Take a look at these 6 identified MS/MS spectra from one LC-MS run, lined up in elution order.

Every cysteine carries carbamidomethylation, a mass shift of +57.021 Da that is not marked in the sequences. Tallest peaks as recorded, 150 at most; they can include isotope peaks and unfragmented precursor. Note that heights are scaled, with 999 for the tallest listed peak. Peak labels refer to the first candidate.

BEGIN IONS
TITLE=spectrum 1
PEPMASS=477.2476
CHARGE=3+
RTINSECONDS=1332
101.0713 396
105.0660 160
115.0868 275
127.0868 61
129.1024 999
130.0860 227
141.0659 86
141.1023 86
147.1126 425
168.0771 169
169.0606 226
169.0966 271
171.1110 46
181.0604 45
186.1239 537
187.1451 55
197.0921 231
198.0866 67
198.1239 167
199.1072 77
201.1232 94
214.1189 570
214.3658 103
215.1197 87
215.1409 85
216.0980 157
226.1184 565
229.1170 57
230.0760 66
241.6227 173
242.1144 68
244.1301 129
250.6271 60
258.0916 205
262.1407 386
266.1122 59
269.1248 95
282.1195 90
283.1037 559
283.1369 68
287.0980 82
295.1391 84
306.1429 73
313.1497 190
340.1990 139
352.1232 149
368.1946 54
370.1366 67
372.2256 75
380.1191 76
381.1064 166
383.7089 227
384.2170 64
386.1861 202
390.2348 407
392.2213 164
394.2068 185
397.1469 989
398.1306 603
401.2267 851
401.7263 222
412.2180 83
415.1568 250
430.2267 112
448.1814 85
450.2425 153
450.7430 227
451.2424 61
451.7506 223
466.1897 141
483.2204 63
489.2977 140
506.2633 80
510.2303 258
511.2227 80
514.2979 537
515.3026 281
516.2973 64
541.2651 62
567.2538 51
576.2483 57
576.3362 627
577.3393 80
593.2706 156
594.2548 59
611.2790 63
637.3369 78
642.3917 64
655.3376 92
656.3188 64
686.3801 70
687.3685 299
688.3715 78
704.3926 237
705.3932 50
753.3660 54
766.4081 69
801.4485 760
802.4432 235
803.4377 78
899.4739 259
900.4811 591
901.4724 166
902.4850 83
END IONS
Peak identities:
| m/z | ion |
|---|---|
| 101.0713 | a1 |
| 129.1024 | y1-18 |
| 130.0860 | y1-17 |
| 147.1126 | y1 |
| 168.0771 | b2-18 |
| 169.0606 | b2-17 |
| 171.1110 | TP-28 internal |
| 187.1451 | IT-28 internal |
| 198.0866 | QS-18 internal |
| 198.1239 | PQ-28 internal |
| 199.1072 | TP internal |
| 201.1232 | DI-28 internal |
| 215.1409 | IT internal |
| 216.0980 | QS internal |
| 226.1184 | PQ internal |
| 229.1170 | DI internal |
| 230.0760 | ND internal |
| 244.1301 | y2-18 |
| 262.1407 | y2 |
| 282.1195 | b3-18 |
| 283.1037 | b3-17 |
| 287.0980 | GND internal |
| 295.1391 | PQS-18 internal |
| 313.1497 | PQS internal |
| 372.2256 | y3-18 |
| 390.2348 | y3 |
| 392.2213 | y7-18^2 |
| 397.1469 | b4-18 |
| 398.1306 | b4-17 |
| 401.2267 | y7^2 |
| 401.7263 | y7^2 iso1 |
| 412.2180 | PQSV internal |
| 415.1568 | b4 |
| 430.2267 | SVKD internal |
| 489.2977 | y4 |
| 510.2303 | b5-18 |
| 576.3362 | y5 |
| 577.3393 | y5 iso1 |
| 611.2790 | b6-18 |
| 655.3376 | PQSVKD internal |
| 686.3801 | y6-18 |
| 687.3685 | y6-17 |
| 688.3715 | y6-17 iso1 |
| 704.3926 | y6 |
| 705.3932 | y6 iso1 |
| 801.4485 | y7 |
Hits:
1) QGNDITPQSVKDK (0.99)

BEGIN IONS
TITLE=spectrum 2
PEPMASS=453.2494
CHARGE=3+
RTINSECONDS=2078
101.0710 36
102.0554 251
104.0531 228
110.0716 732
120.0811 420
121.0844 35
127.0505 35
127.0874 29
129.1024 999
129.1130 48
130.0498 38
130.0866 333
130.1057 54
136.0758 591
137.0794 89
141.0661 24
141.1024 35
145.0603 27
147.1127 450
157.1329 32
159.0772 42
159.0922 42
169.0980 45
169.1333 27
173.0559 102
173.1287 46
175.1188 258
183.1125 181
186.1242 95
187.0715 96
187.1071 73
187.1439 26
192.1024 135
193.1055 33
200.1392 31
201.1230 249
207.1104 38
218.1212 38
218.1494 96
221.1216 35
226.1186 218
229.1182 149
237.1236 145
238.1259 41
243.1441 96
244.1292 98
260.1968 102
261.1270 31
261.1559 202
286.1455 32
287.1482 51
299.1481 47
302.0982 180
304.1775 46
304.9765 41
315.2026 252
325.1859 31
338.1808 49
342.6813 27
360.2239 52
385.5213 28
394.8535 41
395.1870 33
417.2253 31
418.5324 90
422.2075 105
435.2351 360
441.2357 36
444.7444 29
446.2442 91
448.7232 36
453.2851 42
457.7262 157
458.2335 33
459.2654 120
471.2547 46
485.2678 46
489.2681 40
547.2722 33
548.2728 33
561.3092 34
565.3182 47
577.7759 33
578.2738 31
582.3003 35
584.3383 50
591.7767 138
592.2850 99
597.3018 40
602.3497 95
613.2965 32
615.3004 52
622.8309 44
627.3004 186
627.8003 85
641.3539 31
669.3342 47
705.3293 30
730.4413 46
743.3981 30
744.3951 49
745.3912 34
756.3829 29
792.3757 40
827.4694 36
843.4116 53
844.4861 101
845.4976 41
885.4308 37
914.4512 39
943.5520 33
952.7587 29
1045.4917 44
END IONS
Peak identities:
| m/z | ion |
|---|---|
| 102.0554 | E immonium |
| 129.1024 | y1-18 |
| 130.0866 | y1-17 |
| 147.1127 | y1 |
| 201.1230 | a2 |
| 229.1182 | b2 |
| 243.1441 | y2-18 |
| 244.1292 | y2-17 |
| 261.1559 | y2 |
| 302.0982 | DGE internal |
| 360.2239 | y3 |
| 435.2351 | b8^2 |
| 471.2547 | y4-18 |
| 485.2678 | NKLE internal |
| 489.2681 | y4 |
| 565.3182 | y10^2 |
| 584.3383 | y5-18 |
| 597.3018 | b11-18^2 |
| 602.3497 | y5 |
| 622.8309 | y11^2 |
| 730.4413 | y6 |
| 756.3829 | b7 |
| 827.4694 | y7-17 |
| 844.4861 | y7 |
| 943.5520 | y8 |
Hits:
1) LDGEVNKLEVNK (0.99)

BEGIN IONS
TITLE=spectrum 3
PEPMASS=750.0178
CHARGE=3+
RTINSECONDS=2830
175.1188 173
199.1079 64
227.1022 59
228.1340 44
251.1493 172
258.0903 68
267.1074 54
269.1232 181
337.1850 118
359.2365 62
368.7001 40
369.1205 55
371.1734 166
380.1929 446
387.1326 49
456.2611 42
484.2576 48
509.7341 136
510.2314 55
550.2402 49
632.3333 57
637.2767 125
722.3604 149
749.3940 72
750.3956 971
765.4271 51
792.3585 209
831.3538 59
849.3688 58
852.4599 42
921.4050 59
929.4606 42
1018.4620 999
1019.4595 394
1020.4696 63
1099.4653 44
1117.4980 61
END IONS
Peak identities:
| m/z | ion |
|---|---|
| 175.1188 | y1 |
| 199.1079 | PE-28 internal |
| 227.1022 | PE internal |
| 269.1232 | PNG internal |
| 359.2365 | y3 |
| 369.1205 | PEC-18 internal |
| 387.1326 | PEC internal |
| 456.2611 | y4-18 |
| 509.7341 | y9^2 |
| 510.2314 | y9^2 iso1 |
| 550.2402 | b10-18^2 |
| 632.3333 | y6 |
| 792.3585 | y7 |
| 831.3538 | b7-18 |
| 849.3688 | b7 |
| 921.4050 | y8 |
| 1018.4620 | y9 |
| 1019.4595 | y9 iso1 |
| 1020.4696 | y9 iso2 |
| 1099.4653 | b10-18 |
| 1117.4980 | b10 |
Hits:
1) EGQKQDYPNGIPECGTDALR (0.90)

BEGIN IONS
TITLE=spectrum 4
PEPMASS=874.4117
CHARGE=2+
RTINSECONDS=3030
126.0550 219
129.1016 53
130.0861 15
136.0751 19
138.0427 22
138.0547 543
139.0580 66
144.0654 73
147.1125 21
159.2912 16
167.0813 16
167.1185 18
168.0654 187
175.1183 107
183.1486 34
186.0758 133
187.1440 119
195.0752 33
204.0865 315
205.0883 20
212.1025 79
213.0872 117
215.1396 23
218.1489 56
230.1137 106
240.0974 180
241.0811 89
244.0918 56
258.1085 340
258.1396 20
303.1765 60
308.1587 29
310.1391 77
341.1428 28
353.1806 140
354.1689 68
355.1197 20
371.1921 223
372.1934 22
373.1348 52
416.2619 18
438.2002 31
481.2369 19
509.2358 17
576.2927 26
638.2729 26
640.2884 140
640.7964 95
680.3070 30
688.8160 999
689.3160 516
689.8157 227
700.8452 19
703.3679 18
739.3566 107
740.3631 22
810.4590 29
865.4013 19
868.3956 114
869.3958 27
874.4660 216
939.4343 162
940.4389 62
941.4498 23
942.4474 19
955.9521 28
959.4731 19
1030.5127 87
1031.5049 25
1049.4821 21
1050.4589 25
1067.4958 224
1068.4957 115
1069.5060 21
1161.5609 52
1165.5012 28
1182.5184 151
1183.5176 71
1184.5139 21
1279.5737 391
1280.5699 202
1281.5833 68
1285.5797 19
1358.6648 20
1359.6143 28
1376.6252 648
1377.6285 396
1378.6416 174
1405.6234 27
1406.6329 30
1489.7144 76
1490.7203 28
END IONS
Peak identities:
| m/z | ion |
|---|---|
| 136.0751 | Y immonium |
| 175.1183 | y1 |
| 213.0872 | PD internal |
| 230.1137 | a2 |
| 240.0974 | b2-18 |
| 241.0811 | b2-17 |
| 244.0918 | DQ internal |
| 258.1085 | b2 |
| 303.1765 | y2 |
| 310.1391 | PPD internal |
| 341.1428 | PDQ internal |
| 353.1806 | b3-18 |
| 354.1689 | b3-17 |
| 371.1921 | b3 |
| 372.1934 | b3 iso1 |
| 416.2619 | y3 |
| 438.2002 | PPDQ internal |
| 509.2358 | PPDQA internal |
| 576.2927 | y4 |
| 638.2729 | PPDQAE internal |
| 640.2884 | y10^2 |
| 680.3070 | y11-17^2 |
| 688.8160 | y11^2 |
| 689.3160 | y11^2 iso1 |
| 689.8157 | y11^2 iso2 |
| 739.3566 | y5 |
| 740.3631 | y5 iso1 |
| 865.4013 | prec-17^2 |
| 868.3956 | y6 |
| 869.3958 | y6 iso1 |
| 939.4343 | y7 |
| 940.4389 | y7 iso1 |
| 941.4498 | y7 iso2 |
| 942.4474 | y7 iso3 |
| 1049.4821 | y8-18 |
| 1050.4589 | y8-17 |
| 1067.4958 | y8 |
| 1068.4957 | y8 iso1 |
| 1069.5060 | y8 iso2 |
| 1165.5012 | y9-17 |
| 1182.5184 | y9 |
| 1183.5176 | y9 iso1 |
| 1184.5139 | y9 iso2 |
| 1279.5737 | y10 |
| 1280.5699 | y10 iso1 |
| 1281.5833 | y10 iso2 |
| 1376.6252 | y11 |
| 1377.6285 | y11 iso1 |
| 1378.6416 | y11 iso2 |
| 1489.7144 | y12 |
| 1490.7203 | y12 iso1 |
Hits:
1) QELPPDQAEYCIQR selected as M+1 (0.90)

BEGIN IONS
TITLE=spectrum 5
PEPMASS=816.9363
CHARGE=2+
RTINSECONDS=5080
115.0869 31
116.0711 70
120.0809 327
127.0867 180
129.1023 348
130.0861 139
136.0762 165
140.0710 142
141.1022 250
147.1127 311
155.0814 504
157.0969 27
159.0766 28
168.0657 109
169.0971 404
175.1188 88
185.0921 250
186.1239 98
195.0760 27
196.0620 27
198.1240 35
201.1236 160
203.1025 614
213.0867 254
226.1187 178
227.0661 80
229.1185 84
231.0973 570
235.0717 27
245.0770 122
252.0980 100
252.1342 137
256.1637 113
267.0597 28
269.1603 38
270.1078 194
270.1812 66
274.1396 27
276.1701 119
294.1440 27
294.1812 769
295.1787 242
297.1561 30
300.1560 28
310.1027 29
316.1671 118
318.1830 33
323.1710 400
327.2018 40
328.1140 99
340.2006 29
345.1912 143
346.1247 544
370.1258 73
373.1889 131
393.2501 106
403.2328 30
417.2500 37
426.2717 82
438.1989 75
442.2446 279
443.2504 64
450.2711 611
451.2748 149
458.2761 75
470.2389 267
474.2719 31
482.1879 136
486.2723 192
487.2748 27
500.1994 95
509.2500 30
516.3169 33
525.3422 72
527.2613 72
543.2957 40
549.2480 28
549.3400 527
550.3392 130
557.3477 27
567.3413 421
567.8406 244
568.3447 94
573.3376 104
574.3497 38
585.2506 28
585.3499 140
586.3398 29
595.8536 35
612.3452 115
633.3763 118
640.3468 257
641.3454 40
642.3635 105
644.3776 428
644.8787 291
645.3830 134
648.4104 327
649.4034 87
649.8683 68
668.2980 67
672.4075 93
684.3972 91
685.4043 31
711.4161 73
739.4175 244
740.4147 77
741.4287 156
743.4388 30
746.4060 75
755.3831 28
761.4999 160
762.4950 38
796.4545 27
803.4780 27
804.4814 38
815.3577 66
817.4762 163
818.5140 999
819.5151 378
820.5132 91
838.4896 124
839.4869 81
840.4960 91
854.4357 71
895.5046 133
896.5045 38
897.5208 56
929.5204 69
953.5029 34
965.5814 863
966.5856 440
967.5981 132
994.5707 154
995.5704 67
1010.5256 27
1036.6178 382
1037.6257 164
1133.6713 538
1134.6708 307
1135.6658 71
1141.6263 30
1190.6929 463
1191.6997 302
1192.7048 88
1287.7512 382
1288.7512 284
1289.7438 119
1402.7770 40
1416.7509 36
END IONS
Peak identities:
| m/z | ion |
|---|---|
| 120.0809 | F immonium |
| 127.0867 | PG-28 internal |
| 129.1023 | y1-18 |
| 130.0861 | y1-17 |
| 141.1022 | PA-28 internal |
| 147.1127 | y1 |
| 155.0814 | PG internal |
| 157.0969 | VG internal |
| 169.0971 | PA internal |
| 203.1025 | a2 |
| 213.0867 | b2-18 |
| 226.1187 | GPA internal |
| 227.0661 | ED-18 internal |
| 231.0973 | b2 |
| 245.0770 | ED internal |
| 252.1342 | PGP internal |
| 256.1637 | VVG internal |
| 270.1078 | DPG internal |
| 270.1812 | GLV internal |
| 276.1701 | y2-18 |
| 294.1812 | y2 |
| 316.1671 | PAF internal |
| 318.1830 | FGL internal |
| 323.1710 | PGPA internal |
| 328.1140 | b3-18 |
| 346.1247 | b3 |
| 373.1889 | GPAF internal |
| 393.2501 | y3 |
| 403.2328 | VGVF internal |
| 417.2500 | FGLV internal |
| 450.2711 | y4 |
| 451.2748 | y4 iso1 |
| 470.2389 | PGPAF internal |
| 482.1879 | b5-18 |
| 486.2723 | PAFGL internal |
| 487.2748 | PAFGL internal iso1 |
| 500.1994 | b5 |
| 527.2613 | PGPAFG internal |
| 549.3400 | y5 |
| 550.3392 | y5 iso1 |
| 567.3413 | y11^2 |
| 567.8406 | y11^2 iso1 |
| 568.3447 | y11^2 iso2 |
| 595.8536 | y12^2 |
| 644.3776 | y13^2 |
| 644.8787 | y13^2 iso1 |
| 645.3830 | y13^2 iso2 |
| 648.4104 | y6 |
| 761.4999 | y7 |
| 965.5814 | y9 |
| 966.5856 | y9 iso1 |
| 1036.6178 | y10 |
| 1037.6257 | y10 iso1 |
| 1133.6713 | y11 |
| 1134.6708 | y11 iso1 |
| 1135.6658 | y11 iso2 |
| 1190.6929 | y12 |
| 1191.6997 | y12 iso1 |
| 1192.7048 | y12 iso2 |
| 1287.7512 | y13 |
| 1288.7512 | y13 iso1 |
| 1289.7438 | y13 iso2 |
| 1402.7770 | y14 |
Hits:
1) TEDPGPAFGLVVGVFK (0.99)

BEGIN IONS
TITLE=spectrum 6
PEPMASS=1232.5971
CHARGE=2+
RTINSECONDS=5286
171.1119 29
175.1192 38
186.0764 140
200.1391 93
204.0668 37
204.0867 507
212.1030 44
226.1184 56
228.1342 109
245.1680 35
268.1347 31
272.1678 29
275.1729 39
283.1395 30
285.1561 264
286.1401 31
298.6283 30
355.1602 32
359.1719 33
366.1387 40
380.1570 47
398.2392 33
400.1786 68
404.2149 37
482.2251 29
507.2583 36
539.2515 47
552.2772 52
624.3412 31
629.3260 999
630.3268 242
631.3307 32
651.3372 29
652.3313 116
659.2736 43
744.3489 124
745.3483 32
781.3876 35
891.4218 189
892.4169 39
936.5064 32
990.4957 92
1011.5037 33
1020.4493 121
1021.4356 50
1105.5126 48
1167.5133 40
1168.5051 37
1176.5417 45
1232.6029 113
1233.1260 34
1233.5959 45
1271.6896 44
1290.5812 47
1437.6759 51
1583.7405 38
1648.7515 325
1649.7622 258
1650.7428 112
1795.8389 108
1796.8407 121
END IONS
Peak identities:
| m/z | ion |
|---|---|
| 171.1119 | b2 |
| 200.1391 | y2-18 |
| 212.1030 | PN internal |
| 226.1184 | PQ internal |
| 228.1342 | IN internal |
| 268.1347 | b3-17 |
| 275.1729 | y3 |
| 285.1561 | b3 |
| 286.1401 | LGD internal |
| 355.1602 | PQE internal |
| 359.1719 | FPN internal |
| 398.2392 | b4 |
| 404.2149 | y4 |
| 552.2772 | b6-18 |
| 629.3260 | y6 |
| 630.3268 | y6 iso1 |
| 631.3307 | y6 iso2 |
| 651.3372 | b7-18 |
| 652.3313 | b7-17 |
| 744.3489 | y7 |
| 745.3483 | y7 iso1 |
| 891.4218 | y8 |
| 990.4957 | y9 |
| 1105.5126 | y10 |
| 1176.5417 | y11 |
| 1290.5812 | y12 |
| 1437.6759 | y13 |
| 1648.7515 | y15 |
| 1649.7622 | y15 iso1 |
| 1795.8389 | y16 |
| 1796.8407 | y16 iso1 |
Hits:
1) GINLGDVFPNFNADVFDPQEGAK (0.99)

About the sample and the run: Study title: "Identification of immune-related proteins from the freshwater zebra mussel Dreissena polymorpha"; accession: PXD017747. The sample under study is from Dreissena polymorpha. Hemolymph centrifuged into hemocytes (Tri-reagent extraction) and plasma (acetone precipitation); short SDS-PAGE migration, single band, trypsin digestion; nanoLC C18 90 min gradient, Q Exactive HF data-dependent Top20, spectral counting. The enzyme used for digestion was trypsin. The instrument was Q Exactive HF.